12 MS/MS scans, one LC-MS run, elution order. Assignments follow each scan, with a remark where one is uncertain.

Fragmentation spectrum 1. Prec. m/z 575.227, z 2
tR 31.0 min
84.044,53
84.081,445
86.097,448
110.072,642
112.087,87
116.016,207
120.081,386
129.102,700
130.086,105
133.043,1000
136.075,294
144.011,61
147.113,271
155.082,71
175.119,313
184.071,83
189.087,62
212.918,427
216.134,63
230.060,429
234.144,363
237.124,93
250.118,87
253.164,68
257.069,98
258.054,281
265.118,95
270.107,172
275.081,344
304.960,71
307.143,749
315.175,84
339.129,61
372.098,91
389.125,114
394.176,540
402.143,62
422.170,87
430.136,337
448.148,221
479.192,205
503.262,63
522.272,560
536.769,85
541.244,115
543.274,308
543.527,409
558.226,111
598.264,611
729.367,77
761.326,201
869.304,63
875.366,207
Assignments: 84.081 Imm-K-NH3 | 120.081 Imm-F | 129.102 y1-H2O | 130.086 y1-NH3 | 133.043 a1 | 136.075 Imm-Y | 147.113 y1 | 216.134 y2-H2O | 234.144 y2 | 257.069 b2-H2O | 258.054 b2-NH3 | 275.081 b2 | 372.098 b3-NH3 | 389.125 b3 | 394.176 y3 | 541.244 y4 | 598.264 y5 | 761.326 y6 | 875.366 y7
Top hit: C(cam)NNYGFC(cam)SK (confidence 0.99)

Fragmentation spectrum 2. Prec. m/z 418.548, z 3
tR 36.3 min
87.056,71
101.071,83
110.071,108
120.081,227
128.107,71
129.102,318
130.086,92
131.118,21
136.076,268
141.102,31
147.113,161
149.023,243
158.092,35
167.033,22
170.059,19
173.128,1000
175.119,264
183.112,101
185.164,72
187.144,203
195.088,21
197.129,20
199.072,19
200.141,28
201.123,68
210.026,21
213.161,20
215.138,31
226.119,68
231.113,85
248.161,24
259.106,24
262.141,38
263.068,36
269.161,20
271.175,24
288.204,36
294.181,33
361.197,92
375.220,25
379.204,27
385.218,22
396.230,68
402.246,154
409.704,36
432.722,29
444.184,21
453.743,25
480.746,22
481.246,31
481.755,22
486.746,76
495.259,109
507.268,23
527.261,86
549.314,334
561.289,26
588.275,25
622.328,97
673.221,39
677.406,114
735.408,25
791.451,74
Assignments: 87.056 Imm-N | 120.081 Imm-F | 158.092 y1-NH3 | 173.128 a2 | 175.119 y1 | 183.112 b2-H2O | 201.123 b2 | 263.068 int M(ox)D | 271.175 y2-NH3 | 288.204 y2 | 385.218 y3-NH3 | 396.230 y6²⁺ | 402.246 y3 | 453.743 y7²⁺ | 495.259 y8-CH4SO²⁺ | 527.261 y8²⁺ | 549.314 y4 | 677.406 y5 | 791.451 y6
Top hit: SIM(ox)DNKFNIR (confidence 0.99)

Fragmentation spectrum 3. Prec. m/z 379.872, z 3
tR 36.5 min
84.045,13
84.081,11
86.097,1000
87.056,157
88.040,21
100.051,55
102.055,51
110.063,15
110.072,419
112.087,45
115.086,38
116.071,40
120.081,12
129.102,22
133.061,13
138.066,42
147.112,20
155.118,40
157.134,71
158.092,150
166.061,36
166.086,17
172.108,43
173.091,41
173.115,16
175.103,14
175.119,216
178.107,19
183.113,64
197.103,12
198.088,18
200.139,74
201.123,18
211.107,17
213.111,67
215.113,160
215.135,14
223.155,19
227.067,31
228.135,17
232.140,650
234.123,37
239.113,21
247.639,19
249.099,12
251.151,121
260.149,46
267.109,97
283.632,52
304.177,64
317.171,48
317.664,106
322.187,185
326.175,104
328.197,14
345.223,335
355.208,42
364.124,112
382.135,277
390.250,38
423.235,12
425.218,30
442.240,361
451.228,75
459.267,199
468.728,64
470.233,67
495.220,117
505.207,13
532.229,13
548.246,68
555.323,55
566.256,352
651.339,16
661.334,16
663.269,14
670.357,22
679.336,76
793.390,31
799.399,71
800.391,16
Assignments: 84.045 Imm-E-H2O | 86.097 Imm-L/I | 87.056 Imm-N | 88.040 Imm-D | 102.055 Imm-E | 110.072 Imm-H | 112.087 Imm-R-NH3 | 157.134 a2 | 158.092 y1-NH3 | 173.115 y3²⁺ | 175.119 y1 | 200.139 int LN-CO | 215.113 y2-NH3 | 223.155 int LH-CO | 228.135 int LN | 232.140 y2 | 239.113 int HE-CO | 249.099 int HE-H2O | 251.151 int LH | 267.109 int HE | 283.632 b5²⁺ | 304.177 b3-H2O | 322.187 b3 | 328.197 y3-NH3 | 345.223 y3 | 364.124 int HED-H2O | 382.135 int HED | 423.235 a4 | 442.240 y4-NH3 | 451.228 b4 | 459.267 y4 | 468.728 y8-NH3²⁺ | 495.220 int LHED | 548.246 b5-H2O | 555.323 y5-NH3 | 566.256 b5 | 661.334 b6-H2O | 670.357 y6-NH3 | 679.336 b6 | 793.390 b7 | 799.399 y7-NH3
Top hit: ALHEDLNIGR (confidence 0.99)

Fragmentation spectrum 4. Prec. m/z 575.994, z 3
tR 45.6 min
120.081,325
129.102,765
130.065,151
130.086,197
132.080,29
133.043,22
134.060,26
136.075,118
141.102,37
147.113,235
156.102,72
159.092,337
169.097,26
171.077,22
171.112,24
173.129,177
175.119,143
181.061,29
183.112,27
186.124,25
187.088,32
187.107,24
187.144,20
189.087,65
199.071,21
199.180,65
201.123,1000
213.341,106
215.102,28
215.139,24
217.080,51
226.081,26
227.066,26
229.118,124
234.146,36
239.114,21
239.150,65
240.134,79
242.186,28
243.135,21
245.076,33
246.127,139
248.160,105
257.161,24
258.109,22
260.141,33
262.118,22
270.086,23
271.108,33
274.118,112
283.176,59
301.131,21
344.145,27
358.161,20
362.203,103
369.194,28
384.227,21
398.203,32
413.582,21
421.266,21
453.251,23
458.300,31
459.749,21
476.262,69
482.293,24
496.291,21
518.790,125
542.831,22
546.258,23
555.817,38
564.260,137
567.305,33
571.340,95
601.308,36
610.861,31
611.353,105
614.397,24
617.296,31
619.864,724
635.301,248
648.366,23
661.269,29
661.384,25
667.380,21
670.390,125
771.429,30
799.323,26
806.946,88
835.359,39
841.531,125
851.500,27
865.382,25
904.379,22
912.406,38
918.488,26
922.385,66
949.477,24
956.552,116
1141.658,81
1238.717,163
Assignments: 129.102 y1-H2O | 130.086 y1-NH3 | 147.113 y1 | 159.092 Imm-W | 173.129 a2 | 183.112 b2-H2O | 186.124 int GK | 187.144 int IT-CO | 201.123 b2 | 215.139 int IT | 248.160 y2 | 274.118 int SW | 283.176 int PGK | 369.194 b3-H2O | 384.227 int TPGK | 398.203 int PGKD | 421.266 y7²⁺ | 458.300 y4 | 542.831 y9²⁺ | 571.340 y10²⁺ | 610.861 y11-H2O²⁺ | 611.353 y11-NH3²⁺ | 614.397 y5 | 619.864 y11²⁺ | 661.384 y12-H2O²⁺ | 670.390 y12²⁺ | 806.946 y14²⁺ | 841.531 y7 | 956.552 y8 | 1141.658 y10 | 1238.717 y11
Top hit: ISWTPGKDNLRPITK (confidence 0.99)

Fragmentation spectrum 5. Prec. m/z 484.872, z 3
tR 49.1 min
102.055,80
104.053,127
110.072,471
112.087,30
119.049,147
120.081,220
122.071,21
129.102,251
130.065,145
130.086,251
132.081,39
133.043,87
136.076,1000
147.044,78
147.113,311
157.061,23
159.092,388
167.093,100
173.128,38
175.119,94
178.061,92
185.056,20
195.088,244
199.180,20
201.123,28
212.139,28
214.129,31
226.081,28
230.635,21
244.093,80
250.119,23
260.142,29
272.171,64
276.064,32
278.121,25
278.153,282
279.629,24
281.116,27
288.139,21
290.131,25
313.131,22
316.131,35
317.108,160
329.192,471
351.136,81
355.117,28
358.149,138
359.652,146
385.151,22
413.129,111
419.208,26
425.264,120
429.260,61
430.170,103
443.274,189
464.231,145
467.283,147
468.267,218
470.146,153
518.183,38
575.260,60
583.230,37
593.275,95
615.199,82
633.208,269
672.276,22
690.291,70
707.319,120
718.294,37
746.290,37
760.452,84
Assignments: 102.055 Imm-E | 104.053 Imm-M | 110.072 Imm-H | 129.102 y1-H2O | 130.086 y1-NH3 | 133.043 Imm-C(cam) | 136.076 Imm-Y | 147.113 y1 | 159.092 Imm-W | 167.093 int GH-CO | 195.088 int GH | 226.081 int NE-H2O | 244.093 int NE | 260.142 y2-H2O | 276.064 int C(cam)D | 278.153 y2 | 288.139 y4-H2O²⁺ | 316.131 int EW | 317.108 b5²⁺ | 355.117 int GHC(cam) | 358.149 b3 | 430.170 int NEW | 464.231 y3 | 470.146 int GHC(cam)D | 518.183 b4 | 575.260 y4-H2O | 593.275 y4 | 615.199 b5-H2O | 633.208 b5 | 690.291 y5-NH3 | 707.319 y5 | 718.294 a6 | 746.290 b6
Top hit: YGHC(cam)DLNEWMK (confidence 0.99)

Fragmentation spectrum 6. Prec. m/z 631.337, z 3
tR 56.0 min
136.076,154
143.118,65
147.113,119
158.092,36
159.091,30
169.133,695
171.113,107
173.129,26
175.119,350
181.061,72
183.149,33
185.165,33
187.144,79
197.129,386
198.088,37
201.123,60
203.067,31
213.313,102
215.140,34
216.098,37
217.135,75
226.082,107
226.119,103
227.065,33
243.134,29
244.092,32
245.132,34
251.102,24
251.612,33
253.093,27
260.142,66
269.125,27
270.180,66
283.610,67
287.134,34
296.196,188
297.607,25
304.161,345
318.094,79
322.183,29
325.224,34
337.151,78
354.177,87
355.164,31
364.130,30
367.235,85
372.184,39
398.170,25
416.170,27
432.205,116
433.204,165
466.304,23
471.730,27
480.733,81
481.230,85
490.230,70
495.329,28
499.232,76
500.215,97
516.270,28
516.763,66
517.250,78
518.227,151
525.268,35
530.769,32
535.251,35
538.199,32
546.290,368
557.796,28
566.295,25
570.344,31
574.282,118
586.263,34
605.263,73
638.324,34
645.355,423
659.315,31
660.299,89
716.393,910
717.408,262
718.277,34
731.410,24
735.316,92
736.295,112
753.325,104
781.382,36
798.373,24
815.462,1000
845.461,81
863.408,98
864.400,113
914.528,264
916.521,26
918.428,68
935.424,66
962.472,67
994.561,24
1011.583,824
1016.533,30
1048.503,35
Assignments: 136.076 Imm-Y | 143.118 int VA-CO | 158.092 y1-NH3 | 169.133 int PV-CO | 171.113 int VA | 175.119 y1 | 197.129 int PV | 215.140 int LE-CO | 216.098 a2 | 226.082 b2-H2O | 227.065 b2-NH3 | 243.134 int LE | 244.092 b2 | 251.102 int YS | 260.142 int MK | 270.180 int VVA | 287.134 y2-NH3 | 296.196 int PVV | 304.161 y2 | 325.224 int KPV | 354.177 b3-H2O | 355.164 b3-NH3 | 367.235 int PVVA | 372.184 b3 | 432.205 b7-H2O²⁺ | 433.204 y3 | 466.304 int PVVAV | 480.733 b8-H2O²⁺ | 481.230 b8-NH3²⁺ | 518.227 b4-NH3 | 535.251 b4 | 546.290 y4 | 570.344 y10²⁺ | 605.263 b5-NH3 | 645.355 y5 | 716.393 y6 | 735.316 b6-H2O | 736.295 b6-NH3 | 753.325 b6 | 815.462 y7 | 863.408 b7-H2O | 864.400 b7-NH3 | 914.528 y8 | 994.561 y9-NH3 | 1011.583 y9
Top hit: QDKYSMKPVVAVLEER (confidence 0.99)

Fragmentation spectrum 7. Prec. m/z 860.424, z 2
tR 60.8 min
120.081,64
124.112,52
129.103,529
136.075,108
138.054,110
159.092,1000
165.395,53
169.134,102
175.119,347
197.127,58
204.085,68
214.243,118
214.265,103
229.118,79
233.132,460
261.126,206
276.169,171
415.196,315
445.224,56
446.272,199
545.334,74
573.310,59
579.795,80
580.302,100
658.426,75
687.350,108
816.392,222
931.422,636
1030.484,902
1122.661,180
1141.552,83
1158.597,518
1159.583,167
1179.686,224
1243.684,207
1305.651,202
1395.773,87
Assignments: 120.081 Imm-F | 159.092 Imm-W | 175.119 y1 | 229.118 b2 | 276.169 int FK | 415.196 b3 | 573.310 y5 | 579.795 y10²⁺ | 687.350 y6 | 816.392 y7 | 931.422 y8 | 1030.484 y9 | 1141.552 y10-NH3 | 1305.651 y11
Top hit: IDWFKVDENGNQVR (confidence 0.99)

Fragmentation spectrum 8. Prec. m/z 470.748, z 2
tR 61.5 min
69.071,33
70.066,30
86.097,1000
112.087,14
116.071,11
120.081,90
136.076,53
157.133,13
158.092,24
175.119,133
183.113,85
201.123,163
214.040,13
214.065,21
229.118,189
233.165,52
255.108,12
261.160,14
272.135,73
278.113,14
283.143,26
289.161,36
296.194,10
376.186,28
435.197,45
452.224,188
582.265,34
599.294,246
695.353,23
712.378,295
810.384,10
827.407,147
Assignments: 86.097 Imm-L/I | 112.087 Imm-R-NH3 | 120.081 Imm-F | 136.076 Imm-Y | 158.092 y1-NH3 | 175.119 y1 | 201.123 a2 | 229.118 b2 | 233.165 int LF-CO | 261.160 int LF | 272.135 y2-NH3 | 278.113 int YN | 289.161 y2 | 376.186 int DLF | 435.197 y3-NH3 | 452.224 y3 | 582.265 y4-NH3 | 599.294 y4 | 695.353 y5-NH3 | 712.378 y5 | 810.384 y6-NH3 | 827.407 y6
Top hit: IDLFYNR (confidence 0.99)

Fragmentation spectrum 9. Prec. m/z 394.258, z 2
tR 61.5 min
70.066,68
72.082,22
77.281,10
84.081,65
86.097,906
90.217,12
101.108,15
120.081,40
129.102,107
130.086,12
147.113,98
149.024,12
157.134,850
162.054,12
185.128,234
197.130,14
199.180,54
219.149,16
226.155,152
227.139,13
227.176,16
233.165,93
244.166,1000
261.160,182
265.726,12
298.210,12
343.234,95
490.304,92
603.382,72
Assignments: 70.066 Imm-P | 72.082 Imm-V | 84.081 Imm-K-NH3 | 86.097 Imm-L/I | 101.108 Imm-K | 120.081 Imm-F | 129.102 y1-H2O | 130.086 y1-NH3 | 147.113 y1 | 157.134 a2 | 185.128 b2 | 197.130 int VP | 199.180 int LL-CO | 226.155 y2-H2O | 227.139 y2-NH3 | 227.176 int LL | 233.165 int LF-CO | 244.166 y2 | 261.160 int LF | 298.210 b3 | 343.234 y3 | 490.304 y4 | 603.382 y5
Top hit: ALLFVPK (confidence 0.99)

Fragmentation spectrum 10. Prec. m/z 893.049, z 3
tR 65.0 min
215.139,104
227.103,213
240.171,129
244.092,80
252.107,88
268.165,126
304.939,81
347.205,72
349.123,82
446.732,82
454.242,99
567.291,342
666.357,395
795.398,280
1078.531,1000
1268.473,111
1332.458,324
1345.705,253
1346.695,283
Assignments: 227.103 int PE | 244.092 int DQ | 252.107 b2 | 268.165 int PGI | 347.205 y3 | 349.123 b3-NH3 | 446.732 y8²⁺ | 454.242 int PGIW | 567.291 y5 | 666.357 y6 | 795.398 y7 | 1078.531 y9 | 1332.458 b11 | 1345.705 y12
Top hit: NHNQMDSM(ox)DQDPGIWPEVGYATR (confidence 0.50); alternatively NHNQM(ox)DSMDQDPGIWPEVGYATR (confidence 0.40)
Same sequence; the site is what is uncertain.

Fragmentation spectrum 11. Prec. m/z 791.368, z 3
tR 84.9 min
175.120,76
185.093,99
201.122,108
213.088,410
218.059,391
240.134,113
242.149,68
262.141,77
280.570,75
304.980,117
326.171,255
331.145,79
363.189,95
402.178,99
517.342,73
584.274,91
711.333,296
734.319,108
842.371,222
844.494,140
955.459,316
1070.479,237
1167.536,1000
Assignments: 185.093 int PD-CO | 213.088 int PD | 218.059 b2 | 262.141 y2 | 326.171 int PDL | 331.145 b3 | 363.189 y3 | 402.178 b4 | 584.274 y10²⁺ | 711.333 y6 | 734.319 int PDLMNY | 842.371 y7 | 955.459 y8 | 1070.479 y9 | 1167.536 y10
Top hit: GC(cam)LASFDLNGAVPDLMNYATDK (confidence 0.90)

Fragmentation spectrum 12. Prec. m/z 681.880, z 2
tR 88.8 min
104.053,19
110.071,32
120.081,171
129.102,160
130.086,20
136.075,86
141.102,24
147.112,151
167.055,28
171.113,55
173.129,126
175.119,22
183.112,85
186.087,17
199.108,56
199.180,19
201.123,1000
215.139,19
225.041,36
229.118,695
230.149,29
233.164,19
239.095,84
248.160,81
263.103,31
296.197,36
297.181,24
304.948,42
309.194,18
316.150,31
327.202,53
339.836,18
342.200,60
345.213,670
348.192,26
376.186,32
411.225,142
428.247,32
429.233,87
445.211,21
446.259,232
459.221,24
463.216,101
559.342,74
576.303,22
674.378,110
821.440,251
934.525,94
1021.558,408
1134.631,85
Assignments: 120.081 Imm-F | 129.102 y1-H2O | 130.086 y1-NH3 | 147.112 y1 | 171.113 int TP-CO | 199.108 int TP | 201.123 a2 | 215.139 int IT | 229.118 b2 | 230.149 y2-H2O | 248.160 y2 | 263.103 int FD | 327.202 y3-H2O | 342.200 b3 | 345.213 y3 | 348.192 int SLF | 376.186 int LFD | 411.225 y7²⁺ | 428.247 y4-H2O | 429.233 b4 | 446.259 y4 | 463.216 int SLFD | 559.342 y5 | 674.378 y6 | 821.440 y7 | 934.525 y8 | 1021.558 y9 | 1134.631 y10
Top hit: DLISLFDITPTK (confidence 0.99)

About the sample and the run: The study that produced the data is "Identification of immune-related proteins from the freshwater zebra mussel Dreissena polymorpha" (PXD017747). This one is from Dreissena polymorpha. Hemolymph centrifuged into hemocytes (Tri-reagent extraction) and plasma (acetone precipitation); short SDS-PAGE migration, single band, trypsin digestion; nanoLC C18 90 min gradient, Q Exactive HF data-dependent Top20, spectral counting. The protease here was trypsin. Instrument | Q Exactive HF.